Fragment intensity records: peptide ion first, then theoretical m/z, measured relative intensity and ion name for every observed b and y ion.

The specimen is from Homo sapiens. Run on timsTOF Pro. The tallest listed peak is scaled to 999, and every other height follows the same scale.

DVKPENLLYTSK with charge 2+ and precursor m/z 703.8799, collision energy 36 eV
mass=335.1925, rel=477, label=y3
mass=440.2504, rel=471, label=b4
mass=498.2558, rel=496, label=y4
mass=611.3399, rel=999, label=y5
mass=724.4240, rel=261, label=y6
mass=796.4199, rel=299, label=b7
mass=838.4669, rel=509, label=y7
mass=909.5040, rel=331, label=b8
mass=1064.5623, rel=961, label=y9
mass=1192.6572, rel=496, label=y10

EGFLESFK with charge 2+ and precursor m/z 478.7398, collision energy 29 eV
mass=294.1812, rel=249, label=y2
mass=381.2133, rel=259, label=y3
mass=510.2558, rel=999, label=y4
mass=623.3399, rel=204, label=y5
mass=770.4083, rel=151, label=y6
mass=827.4298, rel=53, label=y7

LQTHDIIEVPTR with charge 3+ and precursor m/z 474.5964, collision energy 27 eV
mass=276.1666, rel=353, label=y2
mass=373.2194, rel=348, label=y3
mass=471.7664, rel=41, label=y8^2+
mass=472.2878, rel=592, label=y4
mass=595.2834, rel=850, label=b5
mass=601.3304, rel=999, label=y5
mass=708.3675, rel=502, label=b6
mass=714.4145, rel=407, label=y6
mass=942.5255, rel=371, label=y8
mass=950.4942, rel=230, label=b8

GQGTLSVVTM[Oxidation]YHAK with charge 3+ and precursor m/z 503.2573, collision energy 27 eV
mass=355.2088, rel=347, label=y3
mass=518.2722, rel=999, label=y4
mass=526.2657, rel=620, label=y9^2+
mass=633.3315, rel=520, label=y11^2+
mass=665.3076, rel=379, label=y5
mass=766.3552, rel=484, label=y6
mass=865.4236, rel=242, label=y7
mass=964.4921, rel=279, label=y8
mass=1051.5240, rel=426, label=y9

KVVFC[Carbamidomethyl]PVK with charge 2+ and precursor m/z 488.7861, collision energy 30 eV
mass=228.1707, rel=305, label=b2
mass=246.1812, rel=329, label=y2
mass=327.2391, rel=396, label=b3
mass=343.2340, rel=369, label=y3
mass=474.3075, rel=214, label=b4
mass=503.2646, rel=385, label=y4
mass=634.3381, rel=404, label=b5
mass=650.3331, rel=503, label=y5
mass=731.3909, rel=242, label=b6
mass=749.4015, rel=999, label=y6
mass=848.4698, rel=250, label=y7